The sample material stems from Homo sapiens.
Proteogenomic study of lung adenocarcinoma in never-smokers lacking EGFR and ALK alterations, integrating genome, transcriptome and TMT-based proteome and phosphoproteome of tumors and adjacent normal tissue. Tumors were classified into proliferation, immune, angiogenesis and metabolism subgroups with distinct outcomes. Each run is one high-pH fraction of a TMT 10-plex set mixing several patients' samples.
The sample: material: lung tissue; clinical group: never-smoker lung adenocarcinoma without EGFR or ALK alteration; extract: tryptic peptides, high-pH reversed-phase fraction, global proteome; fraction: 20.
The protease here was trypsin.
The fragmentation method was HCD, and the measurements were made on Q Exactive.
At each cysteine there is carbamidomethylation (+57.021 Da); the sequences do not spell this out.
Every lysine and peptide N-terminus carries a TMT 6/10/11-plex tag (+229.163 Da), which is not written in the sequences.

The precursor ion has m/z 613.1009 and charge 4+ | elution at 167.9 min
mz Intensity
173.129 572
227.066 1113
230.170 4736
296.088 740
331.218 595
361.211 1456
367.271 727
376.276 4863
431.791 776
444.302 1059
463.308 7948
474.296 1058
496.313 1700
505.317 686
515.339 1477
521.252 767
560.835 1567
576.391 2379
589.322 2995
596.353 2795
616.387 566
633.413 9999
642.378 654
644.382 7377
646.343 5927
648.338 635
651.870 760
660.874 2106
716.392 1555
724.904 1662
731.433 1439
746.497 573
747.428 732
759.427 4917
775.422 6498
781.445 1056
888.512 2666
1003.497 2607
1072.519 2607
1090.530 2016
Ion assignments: cleaved tag = 230.170; b1 = 331.218; y2++ = 367.271; y1 = 376.276; y3++ = 431.791; b2 = 444.302; y4++ = 496.313; b3 = 515.339; y5++ = 560.835; y6++ = 596.353; a4 = 616.387; b4 = 644.382; y7-H2O++ = 651.870; y7++ = 660.874; y8-NH3++ = 716.392; y8++ = 724.904; a5 = 747.428; b5 = 775.422; y9++ = 781.445; b6 = 888.512
Putative IDs: {"TLAEMLLQEAEEEKK": "99%"}
PTMs: only the fixed ones | Formula: C99[13C]12H188N21[15N]3O34S | Theoretical neutral mass: 2448.3754 Da | Explained intensity: 47% | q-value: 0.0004 | Protein match: Olfactomedin-like protein 1 (OLFML1, Q6UWY5) | Residues: 118-132 | Precursor neutral mass: 2448.374 Da